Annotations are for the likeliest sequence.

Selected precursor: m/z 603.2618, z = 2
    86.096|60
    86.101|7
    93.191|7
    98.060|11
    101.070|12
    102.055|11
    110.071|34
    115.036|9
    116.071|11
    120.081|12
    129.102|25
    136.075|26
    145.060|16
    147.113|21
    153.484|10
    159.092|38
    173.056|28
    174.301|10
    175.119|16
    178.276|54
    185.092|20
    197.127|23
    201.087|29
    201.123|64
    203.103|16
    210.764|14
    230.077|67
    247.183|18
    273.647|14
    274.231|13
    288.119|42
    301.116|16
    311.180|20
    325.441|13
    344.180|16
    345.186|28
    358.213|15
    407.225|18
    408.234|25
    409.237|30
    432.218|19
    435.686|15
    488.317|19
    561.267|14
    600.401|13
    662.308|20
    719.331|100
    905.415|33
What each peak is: y3 432.218, y4 561.267, y5 662.308, y6 719.331, y7 905.415, b2 173.056, b3 230.077, b4 301.116, a2 145.060, int GTE 288.119, immonium Q 101.070, immonium E 102.055, immonium W 159.092
Hits:
  DGGAWGTEQRE (confidence 0.99)
Modified residues: none | Formula: C49H72N16O20 | Mass error: -1.5 ppm | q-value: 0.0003 | Neutral mass: 1204.509 Da | Residues the ladder does not order: D1-G2, Q9-E11

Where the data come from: The sample was obtained from Homo sapiens. Experimental condition: material: conditioned medium; strain: leader subpopulation. Digested with trypsin. Instrument: Thermo Orbitrap Fusion Lumos Tribrid, HCD.